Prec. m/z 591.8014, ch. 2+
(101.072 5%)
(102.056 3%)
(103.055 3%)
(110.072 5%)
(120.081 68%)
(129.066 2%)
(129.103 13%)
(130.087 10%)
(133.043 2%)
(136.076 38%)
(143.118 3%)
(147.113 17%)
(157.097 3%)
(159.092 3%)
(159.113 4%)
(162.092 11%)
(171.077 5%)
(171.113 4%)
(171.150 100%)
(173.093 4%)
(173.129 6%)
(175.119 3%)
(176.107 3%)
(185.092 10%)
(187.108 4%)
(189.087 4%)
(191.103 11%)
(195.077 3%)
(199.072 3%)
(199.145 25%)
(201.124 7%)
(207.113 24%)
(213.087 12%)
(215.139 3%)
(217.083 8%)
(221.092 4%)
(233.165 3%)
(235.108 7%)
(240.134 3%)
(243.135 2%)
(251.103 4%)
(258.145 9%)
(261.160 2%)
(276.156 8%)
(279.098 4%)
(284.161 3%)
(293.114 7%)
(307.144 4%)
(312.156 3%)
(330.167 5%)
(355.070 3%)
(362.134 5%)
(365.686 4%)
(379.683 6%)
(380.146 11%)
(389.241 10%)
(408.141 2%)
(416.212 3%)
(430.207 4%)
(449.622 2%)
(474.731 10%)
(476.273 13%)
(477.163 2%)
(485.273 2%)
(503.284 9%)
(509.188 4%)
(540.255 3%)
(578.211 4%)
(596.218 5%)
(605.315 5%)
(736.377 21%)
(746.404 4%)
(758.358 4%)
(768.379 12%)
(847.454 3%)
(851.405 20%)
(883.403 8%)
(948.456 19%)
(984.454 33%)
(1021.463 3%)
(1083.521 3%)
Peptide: VVTDYESLEK - 99%
Modified residues: none | Chemical formula: C52H83N11O20 | Monoisotopic mass: 1181.5816 Da | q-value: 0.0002 | Precursor neutral mass: 1181.588 Da
Annotation: 147.113 y1+ +K | 276.156 y2+ +E | 389.241 y3+ +L | 476.273 y4+ +S | 605.315 y5+ +E | 768.379 y6+ +Y | 883.403 y7+ +D | 984.454 y8+ +T | 1083.521 y9+ +V | 199.145 b2+ +VV | 129.103 y1-H2O+ | 130.087 y1-NH3+ | 258.145 y2-H2O+ | 171.150 a2+ | 312.156 int(ESL-H2O) | 330.167 int(ESL) | 362.134 int(TDY-H2O) | 380.146 int(TDY) | 408.141 int(DYE) | 509.188 int(TDYE) | 102.056 E immonium | 136.076 Y immonium

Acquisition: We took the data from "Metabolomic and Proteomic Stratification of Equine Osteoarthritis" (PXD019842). Species of origin: Equus caballus. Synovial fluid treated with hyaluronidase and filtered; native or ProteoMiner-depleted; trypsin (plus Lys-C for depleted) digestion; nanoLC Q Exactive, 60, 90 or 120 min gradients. Experimental condition: material: synovial fluid; extract: ProteoMiner depleted. Peptides were produced with trypsin as the protease. Instrument of acquisition: Q Exactive.